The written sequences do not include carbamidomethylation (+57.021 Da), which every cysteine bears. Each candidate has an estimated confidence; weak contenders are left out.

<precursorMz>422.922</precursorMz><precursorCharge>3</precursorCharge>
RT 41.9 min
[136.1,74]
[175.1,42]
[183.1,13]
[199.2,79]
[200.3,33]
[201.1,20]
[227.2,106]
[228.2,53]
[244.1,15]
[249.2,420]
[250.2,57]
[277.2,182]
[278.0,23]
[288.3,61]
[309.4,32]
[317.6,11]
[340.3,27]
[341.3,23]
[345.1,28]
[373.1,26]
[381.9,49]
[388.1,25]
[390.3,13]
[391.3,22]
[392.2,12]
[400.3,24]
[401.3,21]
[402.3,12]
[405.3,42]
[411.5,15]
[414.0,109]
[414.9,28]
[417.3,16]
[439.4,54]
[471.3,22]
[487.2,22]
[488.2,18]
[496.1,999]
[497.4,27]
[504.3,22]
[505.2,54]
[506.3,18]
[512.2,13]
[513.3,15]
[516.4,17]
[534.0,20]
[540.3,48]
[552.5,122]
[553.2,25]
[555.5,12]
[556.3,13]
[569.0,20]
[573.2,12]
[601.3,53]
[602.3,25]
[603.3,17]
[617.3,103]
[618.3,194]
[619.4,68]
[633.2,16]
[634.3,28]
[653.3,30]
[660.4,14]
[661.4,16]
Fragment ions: 400.3 = y3, 471.3 = y4, 634.3 = y5, 381.9 = y6++, 439.4 = y7++, 496.1 = y8++, 552.5 = y9++, 277.2 = b2, 505.2 = b4, 617.3 = y5-NH3, 249.2 = a2, 506.3 = b4 iso1
Proposed peptides:
#1 YLLDQYALK(+6)K(+6)	99%
Intensity explained: 54%
Backbone bonds with an ion: 7 of 9
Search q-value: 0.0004
Protein: Myomesin 2 (Myom2, Q14BI5)
Location: 27-36
Organism: Mus musculus
Order not shown by the fragments: L8-K10

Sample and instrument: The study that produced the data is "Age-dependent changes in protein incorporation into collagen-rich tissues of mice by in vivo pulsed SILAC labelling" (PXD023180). The sample was sourced from Mus musculus. Sample conditions: treatment: pulsed SILAC heavy lysine diet. Digestion protease: trypsin. The data were collected using CID fragmentation. Fragment masses are of low resolution, good to about 0.5 m/z.